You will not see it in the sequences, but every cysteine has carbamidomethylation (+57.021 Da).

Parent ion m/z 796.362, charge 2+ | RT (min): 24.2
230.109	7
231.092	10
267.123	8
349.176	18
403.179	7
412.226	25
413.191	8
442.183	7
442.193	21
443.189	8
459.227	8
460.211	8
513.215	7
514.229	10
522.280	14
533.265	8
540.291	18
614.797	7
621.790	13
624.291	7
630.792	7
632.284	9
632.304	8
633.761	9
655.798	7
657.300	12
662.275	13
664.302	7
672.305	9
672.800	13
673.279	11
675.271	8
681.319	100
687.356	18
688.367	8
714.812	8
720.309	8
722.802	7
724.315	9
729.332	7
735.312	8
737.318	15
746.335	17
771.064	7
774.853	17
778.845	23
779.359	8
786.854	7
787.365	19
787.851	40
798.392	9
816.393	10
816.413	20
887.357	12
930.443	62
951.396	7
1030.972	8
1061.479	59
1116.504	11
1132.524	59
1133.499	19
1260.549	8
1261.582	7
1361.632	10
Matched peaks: 412.226 y3; 540.291 y4; 687.356 y5; 816.393 y6; 930.443 y7; 1061.479 y8; 1132.524 y9; 630.792 y10 2+; 1361.632 y11; 681.319 y11 2+; 460.211 b4; 662.275 b6; 522.280 y4-H2O; 798.392 y6-H2O; 621.790 y10-H2O 2+; 672.305 y11-H2O 2+; 672.800 y11-NH3 2+; 737.318 y12-NH3 2+; 442.193 b4-H2O; 887.357 b8-H2O; 787.365 parent-H2O 2+; 787.851 parent-NH3 2+; 413.191 int(FQH)
Candidate: TETQAMNEFQHQK, probability 99%
Molecular formula: C66H102N20O24S
Explained intensity: 59%
Bonds covered: 9 of 12
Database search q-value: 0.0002
Protein match: Transcription regulator TrmB N-terminal domain-containing protein (NEF87_001274, A0ABY6HQY6)
Location: 758-770
Observed mass: 1590.709 Da

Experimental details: Source organism: Candidatus Lokiarchaeum ossiferum. Sample details: material: formaldehyde-crosslinked cell lysate; treatment: anti-Lokiactin antibody pull-down; extract: immunoprecipitation, on-bead digest. Proteins were subjected to digestion with trypsin. MS/MS acquired on timsTOF HT.